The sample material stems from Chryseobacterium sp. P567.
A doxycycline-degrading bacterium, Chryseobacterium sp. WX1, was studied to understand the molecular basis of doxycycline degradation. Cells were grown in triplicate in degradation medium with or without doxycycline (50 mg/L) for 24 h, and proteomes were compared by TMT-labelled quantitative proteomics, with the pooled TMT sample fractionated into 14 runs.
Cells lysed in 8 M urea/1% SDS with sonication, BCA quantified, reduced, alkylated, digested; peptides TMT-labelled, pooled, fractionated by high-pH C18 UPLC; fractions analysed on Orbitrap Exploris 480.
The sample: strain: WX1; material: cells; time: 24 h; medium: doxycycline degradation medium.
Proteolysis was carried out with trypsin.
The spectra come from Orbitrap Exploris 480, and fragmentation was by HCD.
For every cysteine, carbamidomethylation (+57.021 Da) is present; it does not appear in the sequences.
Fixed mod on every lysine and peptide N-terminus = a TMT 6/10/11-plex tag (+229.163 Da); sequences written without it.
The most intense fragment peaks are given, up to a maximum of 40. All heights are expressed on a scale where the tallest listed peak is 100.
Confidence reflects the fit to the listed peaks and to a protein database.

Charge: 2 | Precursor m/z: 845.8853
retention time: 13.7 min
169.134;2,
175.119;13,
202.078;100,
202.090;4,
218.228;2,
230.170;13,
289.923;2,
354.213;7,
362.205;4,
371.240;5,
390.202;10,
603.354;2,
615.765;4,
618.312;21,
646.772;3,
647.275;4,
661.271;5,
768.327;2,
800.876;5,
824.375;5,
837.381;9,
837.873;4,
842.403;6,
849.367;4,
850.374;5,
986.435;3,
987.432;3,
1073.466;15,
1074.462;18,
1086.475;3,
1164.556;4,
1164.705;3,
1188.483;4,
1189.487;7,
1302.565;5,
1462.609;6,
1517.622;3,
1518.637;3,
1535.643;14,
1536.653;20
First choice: CIDSHTCGCPVR
P(correct): 0.99
Elemental formula: C64[13C]4H112N21[15N]O22S3
Error: -1.6 ppm
Cleavages seen: 7 of 11
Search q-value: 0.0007
Protein match: 4-hydroxyproline epimerase (EU348_07835, A0A411DLF8)
Cleavage: one end was not made by the enzyme
Ions assigned:
mz,ion
175.119,y1+
371.240,y3+
849.367,y7+
986.435,y8+
1073.466,y9+
1188.483,y10+
390.202,b1+
618.312,b3+
842.403,b5+
354.213,y3-NH3+
362.205,a1+
837.381,parent-NH3++
230.170,whole tag
987.432,y8+ M+1
1074.462,y9+ M+1